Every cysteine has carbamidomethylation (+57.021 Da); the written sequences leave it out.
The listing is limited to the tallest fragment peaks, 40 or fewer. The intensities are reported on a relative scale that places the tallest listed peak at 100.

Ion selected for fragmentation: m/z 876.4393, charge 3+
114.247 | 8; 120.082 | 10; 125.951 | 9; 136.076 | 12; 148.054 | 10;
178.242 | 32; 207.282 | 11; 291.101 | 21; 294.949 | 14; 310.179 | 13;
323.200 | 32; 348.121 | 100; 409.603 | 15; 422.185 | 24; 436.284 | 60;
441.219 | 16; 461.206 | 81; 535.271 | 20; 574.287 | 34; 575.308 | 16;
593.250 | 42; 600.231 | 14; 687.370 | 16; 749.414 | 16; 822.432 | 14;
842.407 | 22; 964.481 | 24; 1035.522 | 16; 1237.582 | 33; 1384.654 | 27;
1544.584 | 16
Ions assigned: 422.185 [y3+]; 535.271 [y4+]; 964.481 [y8+]; 1035.522 [y9+]; 1237.582 [y11+]; 1384.654 [y12+]; 842.407 [y15++]; 291.101 [b2+]; 348.121 [b3+]; 461.206 [b4+]; 574.287 [b5+]; 687.370 [b6+]; 120.082 [imm(F)]
Peptide matches:
  [Formyl]-FDGLLLSGLPTTFSDASQTLISCR: 0.90
Calculated mass: 2626.2949 Da; Mass error: +0.5 ppm; Bonds covered: 12 of 23; Order not fixed by the main ion series: F1-D2, S7-L9, P10-T12, S14-D15, S17-L20, S22-R24

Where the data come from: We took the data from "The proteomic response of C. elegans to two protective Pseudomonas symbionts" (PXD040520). The sample is from Caenorhabditis elegans. Sample details: material: whole body; genotype: wild type; treatment: Pseudomonas lurida MYb11; time: 12 h post L4 (young adult); medium: peptone-free medium plates. Digested with trypsin. Which instrument and fragmentation? Orbitrap Fusion Lumos and HCD.